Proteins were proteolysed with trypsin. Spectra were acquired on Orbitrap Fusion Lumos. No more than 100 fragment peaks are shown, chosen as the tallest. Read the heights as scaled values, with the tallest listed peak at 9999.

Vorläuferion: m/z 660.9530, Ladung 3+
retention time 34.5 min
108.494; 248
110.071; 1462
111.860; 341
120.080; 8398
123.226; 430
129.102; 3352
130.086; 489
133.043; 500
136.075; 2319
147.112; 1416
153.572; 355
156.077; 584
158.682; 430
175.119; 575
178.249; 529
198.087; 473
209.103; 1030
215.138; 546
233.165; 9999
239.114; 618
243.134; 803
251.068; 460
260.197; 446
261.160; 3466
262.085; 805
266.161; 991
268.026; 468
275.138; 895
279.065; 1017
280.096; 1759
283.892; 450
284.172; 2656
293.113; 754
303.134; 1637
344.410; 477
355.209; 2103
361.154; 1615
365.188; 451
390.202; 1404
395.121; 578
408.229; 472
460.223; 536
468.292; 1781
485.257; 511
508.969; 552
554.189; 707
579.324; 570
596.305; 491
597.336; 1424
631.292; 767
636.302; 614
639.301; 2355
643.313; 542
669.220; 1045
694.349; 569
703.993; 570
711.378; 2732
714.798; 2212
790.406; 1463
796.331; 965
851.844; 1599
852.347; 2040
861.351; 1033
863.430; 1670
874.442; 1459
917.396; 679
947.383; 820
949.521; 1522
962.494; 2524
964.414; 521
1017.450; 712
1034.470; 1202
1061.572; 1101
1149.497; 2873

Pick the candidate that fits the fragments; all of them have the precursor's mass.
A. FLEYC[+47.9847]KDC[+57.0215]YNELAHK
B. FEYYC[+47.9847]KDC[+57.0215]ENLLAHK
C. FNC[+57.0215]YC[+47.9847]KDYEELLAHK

Answer: A
Ion types: b and y; matched: 16 for A, 5 for B and 5 for C.

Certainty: 90%
Fragment annotation: Imm-H 110.071; Imm-F 120.080; y1-H2O 129.102; y1-NH3 130.086; Imm-C(cam) 133.043; Imm-Y 136.075; y1 147.112; internal AH 209.103; internal LE-CO 215.138; a2 233.165; internal LE 243.134; b2 261.160; y2-H2O 266.161; internal C[+47.9847]K 280.096; y2 284.172; internal EY 293.113; y3 355.209; b3 390.202; internal C[+47.9847]KD 395.121; y4 468.292; y5-H2O 579.324; y5 597.336; y10 2+ 639.301; y6-NH3 694.349; y6 711.378; y11 2+ 714.798; y12 2+ 796.331; y13-H2O 2+ 851.844; y13-H2O 2+ iso1 852.347; y7 874.442; y14 2+ 917.396; b7 947.383; y8-NH3 1017.450; y8 1034.470; y9 1149.497